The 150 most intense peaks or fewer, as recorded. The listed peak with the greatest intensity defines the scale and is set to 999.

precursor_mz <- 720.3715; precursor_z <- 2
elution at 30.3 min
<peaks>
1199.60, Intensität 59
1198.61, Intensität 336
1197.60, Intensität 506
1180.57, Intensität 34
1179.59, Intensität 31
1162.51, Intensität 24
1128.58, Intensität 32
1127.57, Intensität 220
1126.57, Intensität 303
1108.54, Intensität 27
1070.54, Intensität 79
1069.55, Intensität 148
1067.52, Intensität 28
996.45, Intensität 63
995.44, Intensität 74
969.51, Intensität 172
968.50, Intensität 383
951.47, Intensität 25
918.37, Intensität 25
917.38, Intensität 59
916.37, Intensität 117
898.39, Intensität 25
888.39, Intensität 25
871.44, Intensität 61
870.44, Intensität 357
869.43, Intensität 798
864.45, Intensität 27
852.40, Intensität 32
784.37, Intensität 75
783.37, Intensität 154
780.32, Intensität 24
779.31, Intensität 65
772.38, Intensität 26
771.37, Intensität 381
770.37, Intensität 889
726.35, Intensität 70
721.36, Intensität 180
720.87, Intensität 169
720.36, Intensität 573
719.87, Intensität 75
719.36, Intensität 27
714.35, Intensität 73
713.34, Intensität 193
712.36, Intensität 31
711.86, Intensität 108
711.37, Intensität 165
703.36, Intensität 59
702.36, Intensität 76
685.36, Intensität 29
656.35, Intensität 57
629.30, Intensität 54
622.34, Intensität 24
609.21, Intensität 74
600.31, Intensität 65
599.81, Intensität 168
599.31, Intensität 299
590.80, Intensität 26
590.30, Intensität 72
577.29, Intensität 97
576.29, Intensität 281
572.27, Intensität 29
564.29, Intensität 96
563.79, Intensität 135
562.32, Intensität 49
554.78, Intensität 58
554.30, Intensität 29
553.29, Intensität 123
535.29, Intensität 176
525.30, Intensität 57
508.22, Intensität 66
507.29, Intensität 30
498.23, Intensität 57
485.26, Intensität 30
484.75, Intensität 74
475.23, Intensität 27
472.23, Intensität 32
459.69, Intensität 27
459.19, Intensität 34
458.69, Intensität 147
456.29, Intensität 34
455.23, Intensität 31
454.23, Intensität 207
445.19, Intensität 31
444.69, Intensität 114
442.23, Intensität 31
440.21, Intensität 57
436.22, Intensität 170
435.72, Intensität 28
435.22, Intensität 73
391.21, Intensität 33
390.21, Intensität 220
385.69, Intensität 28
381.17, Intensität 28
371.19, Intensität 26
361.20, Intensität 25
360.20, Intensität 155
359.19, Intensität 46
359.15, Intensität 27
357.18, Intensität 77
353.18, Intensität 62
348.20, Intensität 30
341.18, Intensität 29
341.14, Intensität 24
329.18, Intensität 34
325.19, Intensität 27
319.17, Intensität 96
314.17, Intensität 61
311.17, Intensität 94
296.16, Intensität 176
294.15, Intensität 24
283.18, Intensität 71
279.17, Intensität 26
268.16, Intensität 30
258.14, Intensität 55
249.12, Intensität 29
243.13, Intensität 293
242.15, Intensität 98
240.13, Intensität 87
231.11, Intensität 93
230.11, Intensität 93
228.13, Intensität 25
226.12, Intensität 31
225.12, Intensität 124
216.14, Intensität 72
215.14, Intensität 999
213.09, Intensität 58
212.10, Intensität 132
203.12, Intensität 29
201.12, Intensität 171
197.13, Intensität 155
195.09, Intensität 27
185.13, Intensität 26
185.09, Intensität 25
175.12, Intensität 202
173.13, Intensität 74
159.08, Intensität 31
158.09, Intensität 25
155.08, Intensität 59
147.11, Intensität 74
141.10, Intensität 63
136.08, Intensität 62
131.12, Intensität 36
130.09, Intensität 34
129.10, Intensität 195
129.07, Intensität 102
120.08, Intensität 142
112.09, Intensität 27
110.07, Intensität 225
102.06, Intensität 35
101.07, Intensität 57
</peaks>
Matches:
1. EIAGTVVGHWAGSR, near certain
Modified residues: none
Molecular formula: C63H98N20O19
Precursor mass error: -2.3 ppm
Backbone bonds with an ion: 11 of 13
From protein: Constitutive coactivator of PPAR-gamma-like protein 1 (FAM120A, Q9NZB2)
Location: 948-961
Residues whose order the peaks leave open: E1-I2, G12-S13
Identified fragments: internal-AG-CO 101.07 | a1+ 102.06 | immonium H 110.07 | immonium R-NH3 112.09 | internal-AG 129.07 | y1-NH3+ 158.09 | internal-GT 159.08 | internal-TV-CO 173.13 | y1+ 175.12 | internal-IA 185.13 | internal-GH 195.09 | internal-TV 201.12 | internal-AGT-H2O 212.10 | a2+ 215.14 | a2+ M+1 216.14 | b2-H2O+ 225.12 | internal-AGT 230.11 | internal-GTV-H2O 240.13 | internal-IAG 242.15 | b2+ 243.13 | internal-GTV 258.14 | internal-VGH 294.15 | b3-H2O+ 296.16 | b3+ 314.17 | y3+ 319.17 | internal-AGTV 329.18 | b4-H2O+ 353.18 | b4+ 371.19 | internal-GHW 381.17 | y7++ 385.69 | y4+ 390.21 | y4+ M+1 391.21 | y8++ 435.22 | y8++ M+1 435.72 | b5-H2O+ 454.23 | b5-H2O+ M+1 455.23 | b5+ 472.23 | y9++ 484.75 | y9++ M+1 485.26 | y10++ 535.29 | b6-H2O+ 553.29 | b6-H2O+ M+1 554.30 | y11-H2O++ 554.78 | y11++ 563.79 | y5+ 576.29 | y5+ M+1 577.29 | y12-H2O++ 590.30 | y12-H2O++ M+1 590.80 | y12++ 599.31 | y12++ M+1 599.81 | y12++ M+2 600.31 | prec-H2O++ 711.37 | prec-H2O++ M+1 711.86 | prec-H2O++ M+2 712.36 | y6+ 713.34 | y6+ M+1 714.35 | y7+ 770.37 | y7+ M+1 771.37 | y7+ M+2 772.38 | y8-NH3+ 852.40 | b9+ 864.45 | y8+ 869.43 | y8+ M+1 870.44 | y8+ M+2 871.44 | y9-NH3+ 951.47 | y9+ 968.50 | y9+ M+1 969.51 | y10+ 1069.55 | y11-H2O+ 1108.54 | y11+ 1126.57 | y11+ M+1 1127.57 | y11+ M+2 1128.58 | y12-H2O+ 1179.59 | y12-NH3+ 1180.57 | y12+ 1197.60 | y12+ M+1 1198.61

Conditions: The sample derives from Homo sapiens. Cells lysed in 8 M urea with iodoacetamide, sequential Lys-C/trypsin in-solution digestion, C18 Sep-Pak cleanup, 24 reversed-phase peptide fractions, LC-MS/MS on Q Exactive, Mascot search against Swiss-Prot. Experimental condition: run type: fraction series; strain: MHCC97H; material: cells; health: hepatocellular carcinoma; method: Q Exactive, data-dependent LC-MS/MS. The peptide ions were fragmented by HCD.